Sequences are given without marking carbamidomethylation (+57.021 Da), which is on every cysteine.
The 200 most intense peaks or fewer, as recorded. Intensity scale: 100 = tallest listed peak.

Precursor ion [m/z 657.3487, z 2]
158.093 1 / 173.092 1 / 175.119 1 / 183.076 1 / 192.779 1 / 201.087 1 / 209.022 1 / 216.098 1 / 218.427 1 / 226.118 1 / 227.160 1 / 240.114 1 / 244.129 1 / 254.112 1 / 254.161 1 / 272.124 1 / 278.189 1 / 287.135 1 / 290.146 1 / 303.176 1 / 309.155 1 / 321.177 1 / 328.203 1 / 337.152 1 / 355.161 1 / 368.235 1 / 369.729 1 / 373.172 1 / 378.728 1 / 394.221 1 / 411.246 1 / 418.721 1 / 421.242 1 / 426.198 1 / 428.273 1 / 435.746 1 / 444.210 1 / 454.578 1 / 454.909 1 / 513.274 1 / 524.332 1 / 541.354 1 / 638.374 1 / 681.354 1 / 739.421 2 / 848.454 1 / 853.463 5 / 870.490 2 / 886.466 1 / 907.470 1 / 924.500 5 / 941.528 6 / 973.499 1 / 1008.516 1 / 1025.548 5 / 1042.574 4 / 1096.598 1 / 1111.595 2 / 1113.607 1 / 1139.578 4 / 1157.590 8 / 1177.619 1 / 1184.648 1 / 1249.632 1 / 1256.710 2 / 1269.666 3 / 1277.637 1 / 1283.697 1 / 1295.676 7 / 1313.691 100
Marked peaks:
158.093	y1-NH3
173.092	a2
175.119	y1
183.076	b2-H2O
201.087	b2
244.129	a3
254.112	b3-H2O
272.124	b3
287.135	TAN internal
355.161	b4-H2O
373.172	b4
378.728	y6(2+)
411.246	y3-NH3
426.198	b5-H2O
428.273	y3
435.746	y7(2+)
444.210	b5
513.274	y9-NH3(2+)
524.332	y4-NH3
541.354	y4
638.374	y5-NH3
739.421	y6-NH3
853.463	y7-NH3
870.490	y7
924.500	y8-NH3
941.528	y8
1025.548	y9-NH3
1042.574	y9
1113.607	y10
1139.578	b11
1184.648	y11
1313.691	parent
ID: [Acetyl]-SAATANTNLPRR
Estimated confidence: 99%
Competing matches: nothing close
Formula: C53H92N20O19
Calculated mass: 1312.6848 Da
Intensity explained: 81%
Bond coverage: 9 of 11
Protein: UBC core domain-containing protein (LOC112287123, A9TIG8)
Neutral mass: 1312.683 Da
Stretches of unproven order: T7-N8, P10-R11

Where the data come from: Organism: Physcomitrium patens. Proteins were proteolysed with trypsin. Measured on LTQ Orbitrap Velos.